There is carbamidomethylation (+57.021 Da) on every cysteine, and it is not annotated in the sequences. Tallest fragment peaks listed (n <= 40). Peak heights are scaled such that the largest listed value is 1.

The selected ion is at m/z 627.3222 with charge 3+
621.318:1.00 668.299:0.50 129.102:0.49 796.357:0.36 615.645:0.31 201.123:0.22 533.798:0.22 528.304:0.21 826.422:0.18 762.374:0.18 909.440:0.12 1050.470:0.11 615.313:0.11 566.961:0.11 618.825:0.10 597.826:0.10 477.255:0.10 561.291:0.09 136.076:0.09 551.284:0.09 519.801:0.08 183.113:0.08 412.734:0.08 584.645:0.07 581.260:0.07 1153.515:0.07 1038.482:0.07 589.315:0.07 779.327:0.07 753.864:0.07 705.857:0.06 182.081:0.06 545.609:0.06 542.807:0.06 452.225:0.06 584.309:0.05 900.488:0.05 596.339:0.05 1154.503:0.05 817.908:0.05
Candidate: EVKNKKDELQSERNY
Probability: 99%
Could also be: -
Elemental formula: C79H130N24O29; Theoretical neutral mass: 1878.9436 Da; Precursor error: +0.6 ppm; Bond coverage: 10 of 14; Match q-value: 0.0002; Protein match: Structural maintenance of chromosomes protein 3 (SMC3, Q9UQE7); Measured neutral mass: 1878.945 Da; Order not shown by the fragments: N4-K6, S11-E12, R13-N14
Assigned peaks: [(182.081, "y1 +Y"), (452.225, "y3 +RN"), (668.299, "y5 +SE"), (796.357, "y6 +Q"), (909.440, "y7 +L"), (1038.482, "y8 +E"), (1153.515, "y9 +D"), (762.374, "y12^2 +NKK"), (826.422, "y13^2 +K"), (551.284, "y13^3"), (584.309, "y14^3 +V"), (542.807, "b9^2"), (779.327, "y6-17"), (753.864, "y12-17^2"), (817.908, "y13-17^2"), (412.734, "b7-18^2"), (477.255, "b8-18^2"), (533.798, "b9-18^2"), (597.826, "b10-18^2"), (705.857, "b12-18^2"), (201.123, "a2"), (621.318, "p-18^3"), (136.076, "imm(Y)"), (584.645, "y14^3 isotope")]

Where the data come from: Species: Homo sapiens. Experimental condition: strain: HEK 293T; extract: chymotrypsin digest. The protease here was chymotrypsin. Instrument and fragmentation method: Q Exactive, HCD.